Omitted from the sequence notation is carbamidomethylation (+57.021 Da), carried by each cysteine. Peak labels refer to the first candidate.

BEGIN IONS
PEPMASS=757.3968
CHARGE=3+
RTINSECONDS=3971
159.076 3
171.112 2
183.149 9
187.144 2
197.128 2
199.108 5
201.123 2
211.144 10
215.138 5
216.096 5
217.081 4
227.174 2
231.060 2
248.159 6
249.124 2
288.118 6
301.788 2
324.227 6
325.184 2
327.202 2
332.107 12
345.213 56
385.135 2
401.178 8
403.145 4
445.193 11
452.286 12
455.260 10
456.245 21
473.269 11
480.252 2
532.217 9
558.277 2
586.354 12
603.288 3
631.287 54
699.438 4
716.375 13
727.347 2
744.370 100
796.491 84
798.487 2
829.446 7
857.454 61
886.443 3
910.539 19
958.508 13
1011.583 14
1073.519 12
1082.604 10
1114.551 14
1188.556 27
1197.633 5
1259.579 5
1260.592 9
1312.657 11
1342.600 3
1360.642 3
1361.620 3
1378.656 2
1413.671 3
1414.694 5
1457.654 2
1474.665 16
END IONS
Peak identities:
248.16  y_2
345.21  y_3
473.27  y_4
586.35  y_5
699.44  y_6
796.49  y_7
910.54  y_8
1011.58  y_9
1082.60  y_10
1197.63  y_11
1312.66  y_12
401.18  b_3
532.22  b_4
631.29  b_5
744.37  b_6
857.45  b_7
958.51  b_8
1073.52  b_9
1188.56  b_10
1259.58  b_11
1360.64  b_12
1474.67  b_13
327.20  y_3-H2O
455.26  y_4-H2O
456.25  y_4-NH3
727.35  b_6-NH3
1457.65  b_13-NH3
603.29  a_5
716.38  a_6
171.11  internal PT-CO
183.15  internal PL-CO
187.14  internal LT-CO
197.13  internal LT-H2O
199.11  internal PT
211.14  internal PL
215.14  internal LT
216.10  internal TN
217.08  internal TD
227.17  internal IL
231.06  internal DD
288.12  internal DAT
324.23  internal PLL
325.18  internal NPL
332.11  internal TDD
403.15  internal TDDA
445.19  internal LTDD
452.29  internal PLLQ
Leading candidate: REDMVILTDDATNPLLQPTK
Chance of being right: 99%
PTMs: none | Formula: C97H164N26O34S | Monoisotopic mass: 2269.1624 Da | Mass error: +2.7 ppm | Intensity explained: 91% | Bonds covered: 16 of 19 | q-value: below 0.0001 | From protein: Peptidase C14 caspase domain-containing protein (SMACR_00281, A0A8S9A945) | Species: Sordaria macrospora

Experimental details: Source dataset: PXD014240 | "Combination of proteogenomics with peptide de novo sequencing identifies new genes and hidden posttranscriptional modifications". Sample: Sordaria macrospora. Recorded for this sample: strain: R19027 (wild type); genotype: wild type; genome: PRJNA391581; material: mycelium; time: 7 days; medium: BMM liquid medium; method: trypsin digestion, pH 8. The protease used was trypsin.